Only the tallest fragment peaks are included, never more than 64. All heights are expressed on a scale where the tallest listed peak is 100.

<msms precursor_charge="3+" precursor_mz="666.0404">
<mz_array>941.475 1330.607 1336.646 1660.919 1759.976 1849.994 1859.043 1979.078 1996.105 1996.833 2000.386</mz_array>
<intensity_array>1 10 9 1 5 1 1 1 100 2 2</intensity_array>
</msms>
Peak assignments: 1660.919 is y14; 1759.976 is y15; 1849.994 is b16; 1859.043 is y16; 1996.105 is parent
Ranking:
1) HVVKSISVQQEK(lac)ETIAK, probability 20%
2) HVVK(lac)SISVQQEKETIAK, probability 15%
The site of the modification is ambiguous.
Precursor neutral mass: 1995.099 Da

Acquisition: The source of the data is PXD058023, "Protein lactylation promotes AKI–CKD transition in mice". Species: Mus musculus. Conditions of this sample: material: kidney. Proteins were subjected to digestion with trypsin. Acquisition instrument: timsTOF Pro. Fragments with a clear isotope pattern were recalculated as singly charged ions.